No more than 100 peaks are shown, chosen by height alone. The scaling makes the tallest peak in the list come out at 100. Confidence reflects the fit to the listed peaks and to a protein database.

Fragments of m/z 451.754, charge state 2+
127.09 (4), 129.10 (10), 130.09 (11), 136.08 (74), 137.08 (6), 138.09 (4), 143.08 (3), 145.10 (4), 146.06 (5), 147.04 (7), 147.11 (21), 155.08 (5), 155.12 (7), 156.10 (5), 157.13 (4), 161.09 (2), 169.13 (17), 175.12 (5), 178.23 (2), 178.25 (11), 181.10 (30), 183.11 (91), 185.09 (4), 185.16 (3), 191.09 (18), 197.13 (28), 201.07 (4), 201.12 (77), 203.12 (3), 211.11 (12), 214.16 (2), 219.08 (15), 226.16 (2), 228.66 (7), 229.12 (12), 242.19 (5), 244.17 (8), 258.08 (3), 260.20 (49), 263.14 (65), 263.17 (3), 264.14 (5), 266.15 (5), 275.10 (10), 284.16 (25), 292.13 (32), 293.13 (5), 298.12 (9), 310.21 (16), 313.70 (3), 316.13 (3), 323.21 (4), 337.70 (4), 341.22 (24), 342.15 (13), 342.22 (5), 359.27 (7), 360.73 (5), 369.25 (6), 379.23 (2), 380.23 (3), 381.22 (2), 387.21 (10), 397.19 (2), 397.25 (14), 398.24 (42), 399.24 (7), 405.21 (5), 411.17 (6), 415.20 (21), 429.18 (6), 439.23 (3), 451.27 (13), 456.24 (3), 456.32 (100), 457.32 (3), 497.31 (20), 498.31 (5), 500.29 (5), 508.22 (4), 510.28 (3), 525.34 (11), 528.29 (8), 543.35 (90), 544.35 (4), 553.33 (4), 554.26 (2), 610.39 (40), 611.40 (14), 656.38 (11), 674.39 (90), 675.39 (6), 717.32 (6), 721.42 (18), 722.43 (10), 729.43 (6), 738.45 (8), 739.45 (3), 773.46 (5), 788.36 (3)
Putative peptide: EVMSPVIK
How sure: 99%
Modifications: none; Chemical formula: C40H71N9O12S; Theoretical neutral mass: 901.4943 Da; Share of listed intensity explained: 45%; Backbone bonds with an ion: 7 of 7; Observed mass: 901.493 Da; Order not fixed by the main ion series: none
Assignments: y1-H2O 129.10 | y1-NH3 130.09 | y1 147.11 | a2 201.12 | b2-H2O 211.11 | y4^2 228.66 | b2 229.12 | y2-H2O 242.19 | y2 260.20 | y5-H2O^2 263.17 | internal SPV-H2O 266.15 | internal SPV 284.16 | internal MSP-H2O 298.12 | internal PVI 310.21 | internal MSP 316.13 | y6^2 337.70 | b3-H2O 342.15 | y3 359.27 | internal SPVI 397.25 | internal VMSP 415.20 | b4-H2O 429.18 | y4 456.32 | y4 13C 457.32 | y5-H2O 525.34 | y5 543.35 | y5 13C 544.35 | y6-H2O 656.38 | y6 674.39 | y6 13C 675.39 | y7 773.46
Likely co-fragmented peptide: YQIVGPPK [z=2] - y2 244.17 | b2 292.13 | y3 341.22 | y4 398.24 | b3 405.21 | y5 497.31 | y6 610.39 | y7 738.45

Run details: Organism: Moorella thermoacetica ATCC 39073. Sample conditions: strain: ATCC 39073. The protein sample was treated with trypsin for digestion. Instrument: Orbitrap Fusion Lumos (fragmentation by HCD).